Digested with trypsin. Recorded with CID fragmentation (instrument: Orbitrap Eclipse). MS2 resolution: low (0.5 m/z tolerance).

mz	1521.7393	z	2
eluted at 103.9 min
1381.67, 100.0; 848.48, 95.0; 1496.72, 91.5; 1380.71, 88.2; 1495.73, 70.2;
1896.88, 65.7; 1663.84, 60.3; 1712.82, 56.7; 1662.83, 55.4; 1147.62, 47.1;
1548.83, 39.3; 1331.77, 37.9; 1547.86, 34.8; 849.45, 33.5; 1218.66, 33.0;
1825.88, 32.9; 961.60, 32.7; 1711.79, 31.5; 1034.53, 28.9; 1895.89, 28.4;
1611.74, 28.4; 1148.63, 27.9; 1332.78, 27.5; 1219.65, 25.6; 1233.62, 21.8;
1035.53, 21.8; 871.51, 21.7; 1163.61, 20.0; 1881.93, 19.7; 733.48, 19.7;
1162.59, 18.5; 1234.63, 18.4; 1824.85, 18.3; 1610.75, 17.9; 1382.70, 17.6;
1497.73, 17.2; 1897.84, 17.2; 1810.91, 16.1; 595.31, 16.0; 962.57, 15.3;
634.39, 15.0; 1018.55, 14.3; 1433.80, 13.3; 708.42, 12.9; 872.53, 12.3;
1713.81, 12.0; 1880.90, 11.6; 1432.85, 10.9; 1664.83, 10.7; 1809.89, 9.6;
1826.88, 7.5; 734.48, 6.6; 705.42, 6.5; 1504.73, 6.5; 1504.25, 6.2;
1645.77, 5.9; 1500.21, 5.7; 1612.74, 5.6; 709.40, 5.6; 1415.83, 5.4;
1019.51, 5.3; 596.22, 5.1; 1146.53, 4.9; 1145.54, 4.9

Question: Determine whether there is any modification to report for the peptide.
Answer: The answer is yes: a TMTpro tag on the N-terminus.

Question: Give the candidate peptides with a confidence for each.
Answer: (+304.21)-TGGNVDLGEALTDDFAQYYLGAYER 99%

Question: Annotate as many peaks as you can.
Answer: y5 (595.31) | y5 iso1 (596.22) | b4 (634.39) | a5 (705.42) | y6 (708.42) | y6 iso1 (709.40) | b5 (733.48) | b5 iso1 (734.48) | b6 (848.48) | b6 iso1 (849.45) | y7 (871.51) | y7 iso1 (872.53) | b7 (961.60) | b7 iso1 (962.57) | b8 (1018.55) | b8 iso1 (1019.51) | y8 (1034.53) | y8 iso1 (1035.53) | y9-NH3 (1145.54) | y20-H2O^2 (1146.53) | b9 (1147.62) | b9 iso1 (1148.63) | y9 (1162.59) | b10 (1218.66) | b10 iso1 (1219.65) | y10 (1233.62) | y10 iso1 (1234.63) | b11 (1331.77) | b11 iso1 (1332.78) | y11 (1380.71) | b12-NH3 (1415.83) | b12 (1432.85) | y12 (1495.73) | b13 (1547.86) | b13 iso1 (1548.83) | y13 (1610.75) | b14-NH3 (1645.77) | b14 (1662.83) | b14 iso1 (1663.84) | y14 (1711.79) | b15 (1809.89) | y15 (1824.85) | b16 (1880.90) | y16 (1895.89)